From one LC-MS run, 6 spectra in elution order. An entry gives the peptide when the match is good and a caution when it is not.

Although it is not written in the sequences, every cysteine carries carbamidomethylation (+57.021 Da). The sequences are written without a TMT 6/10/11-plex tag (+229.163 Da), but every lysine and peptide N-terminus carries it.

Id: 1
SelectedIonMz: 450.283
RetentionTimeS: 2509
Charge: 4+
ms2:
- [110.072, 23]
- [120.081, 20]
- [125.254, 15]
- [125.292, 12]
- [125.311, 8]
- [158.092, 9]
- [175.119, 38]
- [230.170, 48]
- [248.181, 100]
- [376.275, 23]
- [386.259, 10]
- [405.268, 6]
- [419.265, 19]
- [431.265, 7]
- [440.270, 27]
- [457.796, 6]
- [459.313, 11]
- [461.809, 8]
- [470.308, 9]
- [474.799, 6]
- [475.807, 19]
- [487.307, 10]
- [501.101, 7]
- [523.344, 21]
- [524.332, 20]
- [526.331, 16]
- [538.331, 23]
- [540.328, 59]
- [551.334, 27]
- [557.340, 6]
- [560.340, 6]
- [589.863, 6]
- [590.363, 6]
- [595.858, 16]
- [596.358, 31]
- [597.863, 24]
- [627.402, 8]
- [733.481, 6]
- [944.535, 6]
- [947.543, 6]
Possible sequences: no peptide assigned

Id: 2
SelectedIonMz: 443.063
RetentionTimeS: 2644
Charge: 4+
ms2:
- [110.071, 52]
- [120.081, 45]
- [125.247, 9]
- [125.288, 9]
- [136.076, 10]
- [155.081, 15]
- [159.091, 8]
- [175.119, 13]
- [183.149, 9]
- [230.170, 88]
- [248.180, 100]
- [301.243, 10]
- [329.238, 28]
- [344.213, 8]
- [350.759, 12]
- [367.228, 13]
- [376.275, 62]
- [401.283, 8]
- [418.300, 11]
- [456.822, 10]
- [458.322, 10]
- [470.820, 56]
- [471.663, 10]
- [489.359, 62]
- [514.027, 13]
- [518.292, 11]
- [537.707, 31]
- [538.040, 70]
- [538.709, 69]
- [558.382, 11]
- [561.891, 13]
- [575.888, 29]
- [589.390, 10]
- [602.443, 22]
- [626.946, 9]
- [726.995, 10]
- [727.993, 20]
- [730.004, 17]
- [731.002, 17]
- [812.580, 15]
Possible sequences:
#1 KLTRPLILK (fairly confident)
Protein: Copine 3 (CPNE3, A0A8C5AMZ1)
Position in protein: 143-151
Fragment ions: [(230.170, "intact tag"), (489.359, "y2"), (376.275, "y1"), (470.820, "b4-17(2+)"), (575.888, "b6-17(2+)"), (602.443, "y3"), (812.580, "y5"), (350.759, "b2(2+)"), (401.283, "b3(2+)")]

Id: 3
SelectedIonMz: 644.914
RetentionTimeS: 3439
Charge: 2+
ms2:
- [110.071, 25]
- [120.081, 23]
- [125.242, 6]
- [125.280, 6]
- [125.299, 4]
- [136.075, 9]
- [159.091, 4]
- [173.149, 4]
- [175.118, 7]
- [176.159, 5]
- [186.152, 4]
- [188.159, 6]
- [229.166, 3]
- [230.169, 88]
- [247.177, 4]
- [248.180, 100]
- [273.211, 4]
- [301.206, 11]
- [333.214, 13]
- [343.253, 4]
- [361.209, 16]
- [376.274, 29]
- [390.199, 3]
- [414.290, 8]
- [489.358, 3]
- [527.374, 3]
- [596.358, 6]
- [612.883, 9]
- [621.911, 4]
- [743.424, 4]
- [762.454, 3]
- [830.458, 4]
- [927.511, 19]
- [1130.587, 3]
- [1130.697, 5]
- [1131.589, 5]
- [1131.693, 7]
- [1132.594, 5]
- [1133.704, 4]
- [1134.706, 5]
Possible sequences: none found

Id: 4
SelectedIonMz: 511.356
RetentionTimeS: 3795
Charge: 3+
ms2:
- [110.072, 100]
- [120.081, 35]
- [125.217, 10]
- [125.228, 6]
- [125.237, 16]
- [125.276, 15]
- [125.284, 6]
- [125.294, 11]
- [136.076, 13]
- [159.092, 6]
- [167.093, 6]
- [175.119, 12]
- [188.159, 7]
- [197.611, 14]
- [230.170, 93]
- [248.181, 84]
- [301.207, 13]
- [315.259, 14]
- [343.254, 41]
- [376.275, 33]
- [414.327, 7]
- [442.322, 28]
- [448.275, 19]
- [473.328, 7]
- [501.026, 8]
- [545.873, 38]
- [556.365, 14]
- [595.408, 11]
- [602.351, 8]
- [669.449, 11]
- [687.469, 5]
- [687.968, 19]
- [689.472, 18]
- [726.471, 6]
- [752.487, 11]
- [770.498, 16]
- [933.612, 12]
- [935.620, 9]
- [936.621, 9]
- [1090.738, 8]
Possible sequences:
#1 LVPFLKK (tentative)
Fragment ions: [(230.170, "intact tag"), (343.254, "b1"), (545.873, "y5(2+)"), (120.081, "immonium F"), (376.275, "y1"), (442.322, "b2"), (315.259, "a1"), (595.408, "y6(2+)"), (1090.738, "y5"), (414.327, "a2")]

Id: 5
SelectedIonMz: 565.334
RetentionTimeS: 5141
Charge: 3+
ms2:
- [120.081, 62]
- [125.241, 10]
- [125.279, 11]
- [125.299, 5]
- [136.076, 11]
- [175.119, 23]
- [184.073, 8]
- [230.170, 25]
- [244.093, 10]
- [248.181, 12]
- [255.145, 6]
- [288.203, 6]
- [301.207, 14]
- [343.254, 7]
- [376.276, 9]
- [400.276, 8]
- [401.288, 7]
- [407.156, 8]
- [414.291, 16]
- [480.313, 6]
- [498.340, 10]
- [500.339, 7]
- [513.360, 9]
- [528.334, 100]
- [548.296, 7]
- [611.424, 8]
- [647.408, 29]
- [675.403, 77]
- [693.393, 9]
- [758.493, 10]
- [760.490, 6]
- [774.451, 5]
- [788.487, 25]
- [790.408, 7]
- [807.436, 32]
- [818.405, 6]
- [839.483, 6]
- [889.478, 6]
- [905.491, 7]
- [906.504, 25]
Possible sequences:
#1 ALNFLVNEYLLR (confident)
Protein: RAB11 binding and LisH domain, coiled-coil and HEAT repeat containing (relch, A0A8C5CXL1)
Position in protein: 238-249
Fragment ions: [(528.334, "b3"), (675.403, "b4"), (120.081, "immonium F"), (807.436, "y6"), (647.408, "a4"), (788.487, "b5"), (906.504, "y7"), (230.170, "intact tag"), (175.119, "y1"), (414.291, "b2"), (301.207, "b1"), (136.076, "immonium Y"), (244.093, "int NE"), (693.393, "y5"), (407.156, "int NEY"), (401.288, "y3"), (500.339, "a3"), (790.408, "y6-17"), (760.490, "a5"), (288.203, "y2"), (889.478, "y7-17")]

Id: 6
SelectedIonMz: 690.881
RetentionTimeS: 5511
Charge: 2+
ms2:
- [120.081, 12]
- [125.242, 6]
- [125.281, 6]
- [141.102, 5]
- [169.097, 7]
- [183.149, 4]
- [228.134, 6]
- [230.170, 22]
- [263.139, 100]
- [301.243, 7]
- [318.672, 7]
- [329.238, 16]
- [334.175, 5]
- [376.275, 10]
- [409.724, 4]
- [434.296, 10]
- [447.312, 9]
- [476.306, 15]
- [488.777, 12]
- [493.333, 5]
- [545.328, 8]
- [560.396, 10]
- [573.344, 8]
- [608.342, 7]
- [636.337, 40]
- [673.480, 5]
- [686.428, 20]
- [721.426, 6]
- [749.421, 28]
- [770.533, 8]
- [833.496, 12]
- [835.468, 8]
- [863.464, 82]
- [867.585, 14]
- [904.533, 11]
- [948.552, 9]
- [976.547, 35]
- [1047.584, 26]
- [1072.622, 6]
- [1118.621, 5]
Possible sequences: no confident match

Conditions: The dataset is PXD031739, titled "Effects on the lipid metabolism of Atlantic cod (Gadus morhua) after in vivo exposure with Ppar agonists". The sample derives from Gadus morhua. The sample: material: liver. Digestion of the proteins employed trypsin. Data were collected with HCD fragmentation on Q Exactive.